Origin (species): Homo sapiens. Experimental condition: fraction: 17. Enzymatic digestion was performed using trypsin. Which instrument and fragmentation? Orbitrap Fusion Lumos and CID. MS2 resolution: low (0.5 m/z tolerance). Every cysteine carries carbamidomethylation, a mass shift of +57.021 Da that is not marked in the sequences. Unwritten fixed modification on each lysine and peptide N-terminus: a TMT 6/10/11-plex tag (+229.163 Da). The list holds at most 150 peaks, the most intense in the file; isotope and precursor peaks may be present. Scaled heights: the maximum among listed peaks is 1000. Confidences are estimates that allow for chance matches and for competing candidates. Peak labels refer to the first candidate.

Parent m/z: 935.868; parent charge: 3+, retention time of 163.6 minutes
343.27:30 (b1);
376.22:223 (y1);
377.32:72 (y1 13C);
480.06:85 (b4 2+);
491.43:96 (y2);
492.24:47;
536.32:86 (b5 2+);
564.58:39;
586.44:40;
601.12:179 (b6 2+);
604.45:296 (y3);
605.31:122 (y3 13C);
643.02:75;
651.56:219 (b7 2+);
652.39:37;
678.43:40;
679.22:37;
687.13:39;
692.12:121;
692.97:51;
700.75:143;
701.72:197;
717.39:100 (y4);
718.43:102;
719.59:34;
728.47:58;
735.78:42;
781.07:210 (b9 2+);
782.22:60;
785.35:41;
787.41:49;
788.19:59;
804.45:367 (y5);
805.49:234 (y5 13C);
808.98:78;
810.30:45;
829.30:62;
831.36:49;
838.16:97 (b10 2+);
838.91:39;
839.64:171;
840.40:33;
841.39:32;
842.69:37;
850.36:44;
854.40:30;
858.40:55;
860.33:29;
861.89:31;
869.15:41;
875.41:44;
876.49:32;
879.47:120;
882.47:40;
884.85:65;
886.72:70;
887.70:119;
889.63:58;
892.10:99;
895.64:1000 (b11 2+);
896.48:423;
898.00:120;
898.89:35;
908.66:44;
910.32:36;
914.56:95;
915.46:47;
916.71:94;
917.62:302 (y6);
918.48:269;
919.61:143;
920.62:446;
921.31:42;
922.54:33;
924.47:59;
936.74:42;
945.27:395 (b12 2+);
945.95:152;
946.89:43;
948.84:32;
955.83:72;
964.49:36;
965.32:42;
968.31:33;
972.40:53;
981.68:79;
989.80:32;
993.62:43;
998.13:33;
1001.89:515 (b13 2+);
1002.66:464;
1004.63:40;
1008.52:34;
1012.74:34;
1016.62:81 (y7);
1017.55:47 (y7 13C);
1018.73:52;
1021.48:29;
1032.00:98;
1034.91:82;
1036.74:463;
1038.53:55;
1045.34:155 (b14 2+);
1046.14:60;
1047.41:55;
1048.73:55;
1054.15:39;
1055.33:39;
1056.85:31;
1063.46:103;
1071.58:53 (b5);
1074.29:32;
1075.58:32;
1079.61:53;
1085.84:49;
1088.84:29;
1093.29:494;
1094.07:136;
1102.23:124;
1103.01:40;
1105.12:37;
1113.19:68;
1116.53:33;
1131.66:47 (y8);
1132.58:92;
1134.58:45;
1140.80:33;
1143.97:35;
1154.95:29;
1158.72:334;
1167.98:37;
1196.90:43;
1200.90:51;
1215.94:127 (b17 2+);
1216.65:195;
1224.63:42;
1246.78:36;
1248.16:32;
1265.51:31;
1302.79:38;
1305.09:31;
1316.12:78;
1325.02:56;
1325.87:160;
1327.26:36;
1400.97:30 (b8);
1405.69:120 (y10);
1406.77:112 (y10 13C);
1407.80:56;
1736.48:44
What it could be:
- IEKELETVCNDVLSLLDK (0.99)
Modifications: only the fixed ones
Elemental formula: C115[13C]12H216N25[15N]3O39S
Calculated monoisotopic mass: 2804.5814 Da
Bonds covered: 15 of 17
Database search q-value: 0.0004
From protein: 14-3-3 protein eta (YWHAH, Q04917)
Protein positions: 89-106
Taxon: Homo sapiens
Measured neutral mass: 2804.582 Da